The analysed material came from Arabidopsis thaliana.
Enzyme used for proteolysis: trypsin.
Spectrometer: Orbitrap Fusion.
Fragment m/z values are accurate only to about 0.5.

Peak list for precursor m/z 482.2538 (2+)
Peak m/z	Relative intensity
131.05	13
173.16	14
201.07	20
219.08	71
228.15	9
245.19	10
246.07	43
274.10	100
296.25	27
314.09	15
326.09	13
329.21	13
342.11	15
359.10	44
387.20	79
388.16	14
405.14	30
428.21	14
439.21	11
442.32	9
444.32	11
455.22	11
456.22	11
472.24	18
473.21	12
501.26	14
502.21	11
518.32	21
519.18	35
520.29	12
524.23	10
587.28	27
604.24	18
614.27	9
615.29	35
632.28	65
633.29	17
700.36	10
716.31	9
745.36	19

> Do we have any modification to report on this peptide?
Yes, the peptide has carbamidomethylation on C2.

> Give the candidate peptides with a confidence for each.
IC[+57.0215]LMNITV
Estimated probability: 99%

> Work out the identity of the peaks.
y(2)-H2O (201.07) | y(2) (219.08) | a(2) (246.07) | b(2) (274.10) | a(3) (359.10) | b(3) (387.20) | b(3) 13C (388.16) | y(4)-H2O (428.21) | b(4) (518.32) | a(5) (604.24) | b(5)-H2O (614.27) | b(5)-NH3 (615.29) | b(5) (632.28) | b(5) 13C (633.29) | b(6) (745.36)

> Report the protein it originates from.
16S rRNA processing protein RimM family (At5g46420, Q9FHG3), residues 646 to 653 (shared; other genes: 2).

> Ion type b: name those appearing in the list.
b2, b3, b4, b5 and b6.